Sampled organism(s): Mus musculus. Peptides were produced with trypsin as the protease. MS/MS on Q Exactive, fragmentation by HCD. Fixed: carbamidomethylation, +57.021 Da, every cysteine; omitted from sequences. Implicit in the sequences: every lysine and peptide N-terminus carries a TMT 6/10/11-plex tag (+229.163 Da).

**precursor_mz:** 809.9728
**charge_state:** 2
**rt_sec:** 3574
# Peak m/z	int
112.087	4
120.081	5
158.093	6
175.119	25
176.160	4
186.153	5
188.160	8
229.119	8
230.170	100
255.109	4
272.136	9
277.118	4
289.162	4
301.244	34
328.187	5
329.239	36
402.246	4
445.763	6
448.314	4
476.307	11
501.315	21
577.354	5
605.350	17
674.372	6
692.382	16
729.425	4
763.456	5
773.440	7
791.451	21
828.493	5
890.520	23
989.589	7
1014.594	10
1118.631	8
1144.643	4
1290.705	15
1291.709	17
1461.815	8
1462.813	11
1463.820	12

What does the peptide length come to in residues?
12 residues long.

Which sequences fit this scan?
VFESVVVEVLNR - 0.99

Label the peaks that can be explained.
imm R-17 at 112.087, imm F at 120.081, y1-17 at 158.093, y1 at 175.119, internal VE at 229.119, whole tag at 230.170, y2-17 at 272.136, internal FE at 277.118, y2 at 289.162, a1 at 301.244, internal VVE at 328.187, b1 at 329.239, y3 at 402.246, a2 at 448.314, b2 at 476.307, y4 at 501.315, a3 at 577.354, b3 at 605.350, b4-18 at 674.372, b4 at 692.382, y6 at 729.425, a5 at 763.456, b5-18 at 773.440, b5 at 791.451, y7 at 828.493, b6 at 890.520, b7 at 989.589, y9 at 1014.594, b8 at 1118.631, y11 at 1290.705, y11+i at 1291.709

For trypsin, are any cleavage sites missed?
None present.